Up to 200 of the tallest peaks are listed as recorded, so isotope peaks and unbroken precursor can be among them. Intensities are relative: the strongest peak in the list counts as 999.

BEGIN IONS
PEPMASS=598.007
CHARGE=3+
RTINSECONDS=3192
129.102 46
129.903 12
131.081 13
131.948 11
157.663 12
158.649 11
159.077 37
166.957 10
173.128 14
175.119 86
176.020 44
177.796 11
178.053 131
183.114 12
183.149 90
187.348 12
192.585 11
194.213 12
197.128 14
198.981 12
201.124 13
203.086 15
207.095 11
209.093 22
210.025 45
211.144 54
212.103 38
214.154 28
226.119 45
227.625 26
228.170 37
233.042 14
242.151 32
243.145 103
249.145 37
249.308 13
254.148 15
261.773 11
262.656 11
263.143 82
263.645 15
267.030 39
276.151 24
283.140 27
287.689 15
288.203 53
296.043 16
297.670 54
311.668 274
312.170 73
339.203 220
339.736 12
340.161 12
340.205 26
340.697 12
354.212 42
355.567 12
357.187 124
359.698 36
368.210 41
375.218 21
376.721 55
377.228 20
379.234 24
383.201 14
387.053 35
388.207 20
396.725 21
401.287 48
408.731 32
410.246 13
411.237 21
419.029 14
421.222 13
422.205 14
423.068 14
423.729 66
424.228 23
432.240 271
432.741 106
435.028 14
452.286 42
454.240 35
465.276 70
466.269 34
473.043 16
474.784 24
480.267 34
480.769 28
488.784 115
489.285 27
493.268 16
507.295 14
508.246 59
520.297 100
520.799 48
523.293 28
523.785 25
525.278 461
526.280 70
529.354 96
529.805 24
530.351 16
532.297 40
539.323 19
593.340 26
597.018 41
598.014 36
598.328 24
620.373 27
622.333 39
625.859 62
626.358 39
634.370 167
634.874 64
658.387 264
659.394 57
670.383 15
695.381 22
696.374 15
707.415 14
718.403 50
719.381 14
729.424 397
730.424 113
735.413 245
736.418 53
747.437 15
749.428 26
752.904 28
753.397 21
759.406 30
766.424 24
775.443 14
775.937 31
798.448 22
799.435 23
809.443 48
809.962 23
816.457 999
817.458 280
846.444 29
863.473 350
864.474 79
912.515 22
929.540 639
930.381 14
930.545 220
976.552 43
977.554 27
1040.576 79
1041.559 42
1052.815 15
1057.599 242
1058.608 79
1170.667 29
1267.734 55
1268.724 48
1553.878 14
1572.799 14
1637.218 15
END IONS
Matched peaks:
mz,ion
816.457,y7
929.540,y8
525.278,b5
729.424,y6
863.473,b8
817.458,y7 isotope
311.668,b6 2+
432.240,b8 2+
658.387,y5
735.413,b7
1057.599,y9
930.545,y8 isotope
339.203,PIQ internal
634.370,y11 2+
357.187,b3
488.784,b9 2+
730.424,y6 isotope
432.741,b8 2+ isotope
243.145,b2
520.297,y9-H2O 2+
183.149,PI-CO internal
175.119,y1
263.143,b5 2+
1058.608,y9 isotope
864.474,b8 isotope
1040.576,y9-NH3
312.170,b6 2+ isotope
465.276,y8 2+
526.280,b5 isotope
423.729,b8-NH3 2+
634.874,y11 2+ isotope
625.859,y11-NH3 2+
508.246,b5-NH3
659.394,y5 isotope
1267.734,y11
211.144,PI internal
736.418,b7 isotope
288.203,y2
809.443,b15 2+
401.287,y3
520.799,y9-H2O 2+ isotope
226.119,b2-NH3
976.552,b9
452.286,PIQI internal
368.210,b7 2+
532.297,b10 2+
626.358,y11-NH3 2+ isotope
622.333,b6
212.103,NP internal
159.077,SA internal
359.698,b7-NH3 2+
454.240,b4
480.267,b9-NH3 2+
242.151,IQ internal
408.731,y7 2+
846.444,b8-NH3
214.154,IQ-CO internal
523.293,b10-H2O 2+
480.769,b9-NH3 2+ isotope
752.904,b14 2+
283.140,NPA internal
489.285,b9 2+ isotope
977.554,b9 isotope
620.373,PAPIQI internal
340.205,PIQ internal isotope
227.625,b4 2+
523.785,b10-NH3 2+
766.424,y14-H2O 2+
379.234,PAPI internal
799.435,y7-NH3
424.228,b8-NH3 2+ isotope
798.448,y7-H2O
912.515,y8-NH3
411.237,KNPA internal
263.645,b5 2+ isotope
696.374,b13 2+
173.128,IS-CO internal
707.415,a7
775.443,y14 2+
507.295,PAPIQ internal
201.124,IS internal
131.081,SA-CO internal
183.114,IS-H2O internal
340.161,b3-NH3
Proposed peptides:
1. NKNPAPIQISAEQLLR | 99%
Chemical formula: C78H134N24O24
Cleavages seen: 13 of 15
Taxon: Schizosaccharomyces pombe
Precursor neutral mass: 1790.999 Da
Residues whose order the peaks leave open: N1-K2, E12-Q13

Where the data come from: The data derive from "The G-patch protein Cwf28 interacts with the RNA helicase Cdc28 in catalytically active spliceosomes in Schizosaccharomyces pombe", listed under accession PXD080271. Species: Schizosaccharomyces pombe. The sample: strain: h- cwf28-TAP::KanMX4; genotype: Cwf28 C-terminally TAP-tagged; material: tandem affinity purification eluate from cells; treatment: bait: Cwf28-TAP; medium: YE + 5S, 32 °C; extract: tandem affinity purification, tryptic digest. The digest was prepared with trypsin. The fragmentation method was HCD, and the measurements were made on LTQ Orbitrap Elite.